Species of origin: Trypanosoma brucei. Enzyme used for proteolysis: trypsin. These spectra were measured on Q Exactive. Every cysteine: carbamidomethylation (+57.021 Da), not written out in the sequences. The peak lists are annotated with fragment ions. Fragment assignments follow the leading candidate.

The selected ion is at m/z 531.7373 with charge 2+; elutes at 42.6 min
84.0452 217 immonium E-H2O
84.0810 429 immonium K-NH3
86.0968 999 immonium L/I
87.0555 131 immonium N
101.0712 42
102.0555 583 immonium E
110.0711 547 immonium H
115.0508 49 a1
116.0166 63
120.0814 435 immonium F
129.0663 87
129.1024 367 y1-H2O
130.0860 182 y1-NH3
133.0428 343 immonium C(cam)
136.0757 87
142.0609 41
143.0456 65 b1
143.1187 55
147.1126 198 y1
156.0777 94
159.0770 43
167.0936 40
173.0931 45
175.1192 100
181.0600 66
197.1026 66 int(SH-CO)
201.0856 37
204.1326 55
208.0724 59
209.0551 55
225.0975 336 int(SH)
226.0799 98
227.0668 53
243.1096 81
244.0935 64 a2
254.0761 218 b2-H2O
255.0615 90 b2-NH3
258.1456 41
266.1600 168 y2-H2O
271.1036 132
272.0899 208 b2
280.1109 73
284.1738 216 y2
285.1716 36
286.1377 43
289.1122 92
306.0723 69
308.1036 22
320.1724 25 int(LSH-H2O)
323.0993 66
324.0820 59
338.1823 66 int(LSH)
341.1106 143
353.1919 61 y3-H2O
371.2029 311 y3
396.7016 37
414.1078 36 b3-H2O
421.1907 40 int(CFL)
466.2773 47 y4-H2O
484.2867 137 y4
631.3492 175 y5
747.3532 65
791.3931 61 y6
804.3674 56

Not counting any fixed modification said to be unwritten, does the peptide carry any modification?
Yes. Mods: formylation on the N-terminus.

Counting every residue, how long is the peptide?
A total of 8 residues.

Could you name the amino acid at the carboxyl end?
Lysine (K).

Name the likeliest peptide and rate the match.
[+27.9949]-NECFLSHK, probable